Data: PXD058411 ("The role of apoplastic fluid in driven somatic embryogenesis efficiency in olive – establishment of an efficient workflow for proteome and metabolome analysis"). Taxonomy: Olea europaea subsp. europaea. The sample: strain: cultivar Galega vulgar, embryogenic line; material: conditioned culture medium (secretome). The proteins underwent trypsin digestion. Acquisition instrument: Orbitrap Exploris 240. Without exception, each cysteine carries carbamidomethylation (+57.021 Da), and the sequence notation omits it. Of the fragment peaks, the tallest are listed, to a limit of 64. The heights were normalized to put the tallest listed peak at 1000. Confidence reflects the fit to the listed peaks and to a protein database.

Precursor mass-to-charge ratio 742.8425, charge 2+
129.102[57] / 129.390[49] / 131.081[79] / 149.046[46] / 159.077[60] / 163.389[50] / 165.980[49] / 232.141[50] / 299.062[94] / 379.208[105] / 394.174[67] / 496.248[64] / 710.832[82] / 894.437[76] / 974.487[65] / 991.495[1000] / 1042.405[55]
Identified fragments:
- y_2, 232.141
- y_3, 379.208
- y_8, 894.437
- y_9, 991.495
- y_9++, 496.248
- b_2, 159.077
- a_2, 131.081
Match: SATSM(+15.99)PSNTNVFGR
P(correct): 85%
Precursor mass error: -1.4 ppm
Cleavages seen: 5 of 13
From protein: Subtilisin-like protease (OLEA9_A038678, A0A8S0Q1I6)